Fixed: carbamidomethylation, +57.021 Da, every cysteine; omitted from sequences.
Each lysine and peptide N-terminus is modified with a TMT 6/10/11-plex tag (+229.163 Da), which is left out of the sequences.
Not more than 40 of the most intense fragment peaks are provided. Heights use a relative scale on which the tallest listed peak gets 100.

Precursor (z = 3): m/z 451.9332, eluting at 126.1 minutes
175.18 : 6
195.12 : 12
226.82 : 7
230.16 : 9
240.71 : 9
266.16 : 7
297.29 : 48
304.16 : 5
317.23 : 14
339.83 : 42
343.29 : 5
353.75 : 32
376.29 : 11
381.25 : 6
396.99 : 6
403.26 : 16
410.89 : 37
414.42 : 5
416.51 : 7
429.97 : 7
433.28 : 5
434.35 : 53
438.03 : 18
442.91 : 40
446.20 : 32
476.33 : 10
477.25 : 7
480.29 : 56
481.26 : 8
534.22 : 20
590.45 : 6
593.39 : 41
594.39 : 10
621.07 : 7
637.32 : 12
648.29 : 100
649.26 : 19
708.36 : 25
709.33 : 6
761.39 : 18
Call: LHLINMVER
Confidence in the match: 99%
Molecular formula: C57[13C]4H105N16[15N]O15S | Calculated mass: 1352.7801 Da | Mass error: -1.7 ppm | Intensity explained: 64% | Cleavages seen: 8 of 8 | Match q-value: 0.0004 | From protein: Ubiquitin carboxyl-terminal hydrolase (Usp5, A6ILL7) | Protein's organism: Rattus norvegicus | Neutral mass: 1352.778 Da | Order taken from the database: none
What each peak is: 175.18 is y1 | 240.71 is b2^2 | 297.29 is b3^2 | 304.16 is y2 | 343.29 is b1 | 353.75 is b4^2 | 381.25 is y6^2 | 403.26 is y3 | 410.89 is b5^2 | 438.03 is y7^2 | 446.20 is parent-18^3 | 476.33 is b6^2 | 480.29 is b2 | 481.26 is b2 iso1 | 534.22 is y4 | 590.45 is b8^2 | 593.39 is b3 | 594.39 is b3 iso1 | 648.29 is y5 | 649.26 is y5 iso1 | 761.39 is y6

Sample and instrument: Species sampled: Rattus norvegicus. Digested with trypsin. Mass spectrometer: Orbitrap Fusion Lumos. Fragmentation method: CID. Expect fragment mass errors of up to 0.5 m/z.